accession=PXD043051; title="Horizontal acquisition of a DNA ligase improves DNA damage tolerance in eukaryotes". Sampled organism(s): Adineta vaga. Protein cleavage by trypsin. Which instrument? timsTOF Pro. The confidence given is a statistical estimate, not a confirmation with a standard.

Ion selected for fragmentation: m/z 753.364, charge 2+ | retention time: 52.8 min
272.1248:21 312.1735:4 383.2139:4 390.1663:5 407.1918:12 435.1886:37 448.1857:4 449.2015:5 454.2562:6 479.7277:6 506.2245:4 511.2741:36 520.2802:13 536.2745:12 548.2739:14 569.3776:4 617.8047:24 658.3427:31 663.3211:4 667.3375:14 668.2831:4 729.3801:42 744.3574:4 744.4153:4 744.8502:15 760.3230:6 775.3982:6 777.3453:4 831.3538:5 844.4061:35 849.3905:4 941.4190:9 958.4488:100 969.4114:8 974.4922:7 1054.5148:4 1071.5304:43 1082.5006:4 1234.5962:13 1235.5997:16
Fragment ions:
312.1735: y2
383.2139: y3
454.2562: y4
511.2741: y5
658.3427: y6
729.3801: y7
844.4061: y8
958.4488: y9
479.7277: y9²⁺
1071.5304: y10
536.2745: y10²⁺
1234.5962: y11
617.8047: y11²⁺
667.3375: y12²⁺
272.1248: b3
435.1886: b4
548.2739: b5
777.3453: b7
941.4190: y9-NH3
1054.5148: y10-NH3
760.3230: b7-NH3
831.3538: b8-NH3
407.1918: a4
520.2802: a5
744.3574: precursor-H2O²⁺
744.8502: precursor-NH3²⁺
448.1857: int NDAF
506.2245: int YIND
1235.5997: y11 13C
ID: GDVYINDAFGAAHR [0.99]
Mods: none | Intensity explained: 91% | Specificity: one end was not made by the enzyme | Stretches of unproven order: G1-D2, H13-R14